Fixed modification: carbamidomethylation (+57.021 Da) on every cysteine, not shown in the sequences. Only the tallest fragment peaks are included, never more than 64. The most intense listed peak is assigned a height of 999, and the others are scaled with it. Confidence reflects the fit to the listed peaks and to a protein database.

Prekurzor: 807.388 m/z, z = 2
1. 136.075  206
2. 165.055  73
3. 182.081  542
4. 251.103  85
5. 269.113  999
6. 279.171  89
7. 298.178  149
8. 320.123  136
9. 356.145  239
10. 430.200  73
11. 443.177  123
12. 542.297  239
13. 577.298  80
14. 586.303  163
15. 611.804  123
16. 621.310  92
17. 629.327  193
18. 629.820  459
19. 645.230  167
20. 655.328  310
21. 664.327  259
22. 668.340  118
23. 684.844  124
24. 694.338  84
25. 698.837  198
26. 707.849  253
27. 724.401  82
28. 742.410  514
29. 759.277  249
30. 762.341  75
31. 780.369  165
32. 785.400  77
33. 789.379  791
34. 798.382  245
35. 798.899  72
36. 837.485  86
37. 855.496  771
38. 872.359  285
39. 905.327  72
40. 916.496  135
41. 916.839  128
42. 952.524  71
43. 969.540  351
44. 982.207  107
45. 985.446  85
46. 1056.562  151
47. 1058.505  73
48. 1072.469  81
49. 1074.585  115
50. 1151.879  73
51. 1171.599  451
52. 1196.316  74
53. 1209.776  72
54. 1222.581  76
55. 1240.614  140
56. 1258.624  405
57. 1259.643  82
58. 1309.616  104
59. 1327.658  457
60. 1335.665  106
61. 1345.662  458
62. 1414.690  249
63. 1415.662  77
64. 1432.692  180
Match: LPSPFSLLNSDSSSY
Est. probability: 70%
Alternative assignments: PLSPFSLLNSDSSSY, 30%
Two adjacent residues could be the other way round.
Measured neutral mass: 1612.761 Da
Fragment annotation (best match):
- immonium Y, 136.075
- y(1), 182.081
- y(2)-H2O, 251.103
- y(2), 269.113
- b(3), 298.178
- y(3), 356.145
- y(4), 443.177
- b(5), 542.297
- b(6), 629.327
- y(6), 645.230
- b(7)-H2O, 724.401
- b(7), 742.410
- y(7), 759.277
- parent-H2O²⁺, 798.382
- b(8)-H2O, 837.485
- b(8), 855.496
- y(8), 872.359
- b(9), 969.540
- y(9), 985.446
- b(10), 1056.562
- y(10), 1072.469
- b(11), 1171.599
- b(12)-H2O, 1240.614
- b(12), 1258.624
- b(13)-H2O, 1327.658
- b(13), 1345.662
- b(14)-H2O, 1414.690
- b(14)-NH3, 1415.662
- b(14), 1432.692

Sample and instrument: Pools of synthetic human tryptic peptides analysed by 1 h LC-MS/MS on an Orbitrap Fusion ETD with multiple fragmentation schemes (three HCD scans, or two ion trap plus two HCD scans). Conditions of this sample: run type: standard. Fragmentation technique: HCD. Sample: chemically synthesised peptides.